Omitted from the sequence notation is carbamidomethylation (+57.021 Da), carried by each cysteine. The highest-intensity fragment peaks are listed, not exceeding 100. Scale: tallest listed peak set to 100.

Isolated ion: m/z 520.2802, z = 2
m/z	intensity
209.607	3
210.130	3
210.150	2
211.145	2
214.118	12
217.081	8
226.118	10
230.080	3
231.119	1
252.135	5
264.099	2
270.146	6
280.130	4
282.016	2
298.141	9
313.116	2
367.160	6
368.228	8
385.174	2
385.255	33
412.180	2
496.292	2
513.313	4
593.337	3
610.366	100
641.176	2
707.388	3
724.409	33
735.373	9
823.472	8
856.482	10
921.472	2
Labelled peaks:
610.366: y5
724.409: y6
385.255: y3
214.118: int. VN
226.118: int. PQ
298.141: b3-H2O
368.228: y3-NH3
217.081: b2
823.472: y7
513.313: y4
707.388: y6-NH3
593.337: y5-NH3
211.145: int. PL
496.292: y4-NH3
412.180: b4-H2O
Best match: ESVNPQPLR [99%]
Calculated monoisotopic mass: 1038.5458 Da | Intensity explained: 79% | Backbone bonds with an ion: 5 of 8 | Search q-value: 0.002 | Observed mass: 1038.546 Da

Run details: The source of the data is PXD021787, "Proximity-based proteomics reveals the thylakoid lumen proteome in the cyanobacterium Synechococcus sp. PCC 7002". Species in the dataset: Synechococcus sp. and Picosynechococcus sp. PCC 7002. Experimental condition: strain: PCC 7002; material: cells; medium: A+ medium, 37 °C, continuous light; treatment: biotin-phenol 2.5 mM 30 min then H2O2 10 mM 1 min (APEX2 labelling); extract: streptavidin enrichment of biotinylated proteins, on-bead trypsin digest. Enzymatic digestion was performed using trypsin. MS/MS acquired on Q Exactive HF-X. The peak lists were processed by MaxQuant, which moves fragments of known charge to their 1+ m/z.